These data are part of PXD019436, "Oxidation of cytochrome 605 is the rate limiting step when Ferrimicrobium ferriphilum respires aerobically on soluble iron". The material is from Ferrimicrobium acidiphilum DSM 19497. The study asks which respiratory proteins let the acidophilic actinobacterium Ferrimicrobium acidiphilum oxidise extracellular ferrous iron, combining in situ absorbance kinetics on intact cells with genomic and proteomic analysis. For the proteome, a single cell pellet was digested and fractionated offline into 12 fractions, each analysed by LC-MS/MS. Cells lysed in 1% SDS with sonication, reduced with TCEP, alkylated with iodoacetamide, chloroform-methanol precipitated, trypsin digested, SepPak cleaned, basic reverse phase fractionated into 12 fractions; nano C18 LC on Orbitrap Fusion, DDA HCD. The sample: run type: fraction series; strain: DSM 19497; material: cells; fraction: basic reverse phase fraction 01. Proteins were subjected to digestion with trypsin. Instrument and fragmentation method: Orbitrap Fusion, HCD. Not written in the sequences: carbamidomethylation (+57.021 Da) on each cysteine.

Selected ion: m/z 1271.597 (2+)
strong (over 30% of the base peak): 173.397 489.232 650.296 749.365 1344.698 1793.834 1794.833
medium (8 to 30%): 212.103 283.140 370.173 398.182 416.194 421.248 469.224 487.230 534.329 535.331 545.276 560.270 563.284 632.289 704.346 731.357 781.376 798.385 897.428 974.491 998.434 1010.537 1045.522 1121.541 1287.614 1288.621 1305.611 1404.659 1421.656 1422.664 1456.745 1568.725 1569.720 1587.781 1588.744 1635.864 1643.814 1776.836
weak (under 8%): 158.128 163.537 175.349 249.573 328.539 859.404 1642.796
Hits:
1. SAWAAYVPGAFPDNVVSYSAPNAST (fairly confident, 90%)
PTMs: none
Elemental formula: C116H164N28O37
Bond coverage: 8 of 24
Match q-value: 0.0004
Source protein: Periplasmic oligopeptide-binding protein (oppA, A0A0D8FXN5)
Precursor neutral mass: 2541.179 Da
Specificity: one end was not made by the enzyme
Order taken from the database: S1-A4, P8-A10, P12-S19, P21-T25
Fragment matches: 1794.833 is y18+ isotope, 489.232 is y5+, 1793.834 is y18+, 749.365 is b7+, 650.296 is b6+, 1422.664 is y14+ isotope, 1421.656 is y14+, 469.224 is b5-H2O+, 632.289 is b6-H2O+, 1121.541 is b11+, 487.230 is b5+, 283.140 is APN internal, 560.270 is y6+, 731.357 is b7-H2O+, 1569.720 is y15+ isotope, 212.103 is PN internal, 416.194 is b4+, 398.182 is b4-H2O+, 1568.725 is y15+, 370.173 is SAPN internal